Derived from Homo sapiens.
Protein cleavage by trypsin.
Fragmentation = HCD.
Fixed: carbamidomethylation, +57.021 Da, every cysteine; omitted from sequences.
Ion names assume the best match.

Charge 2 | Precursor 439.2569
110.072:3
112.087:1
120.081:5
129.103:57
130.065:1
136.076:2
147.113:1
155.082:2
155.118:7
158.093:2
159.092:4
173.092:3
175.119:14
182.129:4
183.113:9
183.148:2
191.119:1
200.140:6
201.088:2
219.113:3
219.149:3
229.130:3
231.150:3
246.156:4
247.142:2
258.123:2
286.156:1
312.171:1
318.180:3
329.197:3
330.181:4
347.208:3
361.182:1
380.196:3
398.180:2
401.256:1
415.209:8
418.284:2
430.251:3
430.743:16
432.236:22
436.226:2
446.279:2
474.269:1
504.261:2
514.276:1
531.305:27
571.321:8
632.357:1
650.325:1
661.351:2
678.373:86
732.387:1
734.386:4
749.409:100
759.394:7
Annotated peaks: 175.12 y1 +R; 246.16 y2 +A; 432.24 y3 +W; 531.31 y4 +V; 678.37 y5 +F; 749.41 y6 +A; 200.14 b2 +KA; 347.21 b3 +F; 446.28 b4 +V; 632.36 b5 +W; 158.09 y1-NH3; 229.13 y2-NH3; 415.21 y3-NH3; 514.28 y4-NH3; 661.35 y5-NH3; 732.39 y6-NH3; 182.13 b2-H2O; 183.11 b2-NH3; 329.20 b3-H2O; 330.18 b3-NH3; 418.28 a4; 430.25 prec-H2O²⁺; 430.74 prec-NH3²⁺; 191.12 internal AF-CO; 219.11 internal AF; 219.15 internal FV-CO; 247.14 internal FV; 258.12 internal WA; 286.16 internal VW; 318.18 internal AFV; 504.26 internal AFVW; 112.09 Imm-R-NH3; 120.08 Imm-F; 159.09 Imm-W
Proposed peptides:
1. KAFVWAR	99%
Error: +2.5 ppm | Cleavages seen: 6 of 6 | Protein's organism: Homo sapiens | Stretches of unproven order: none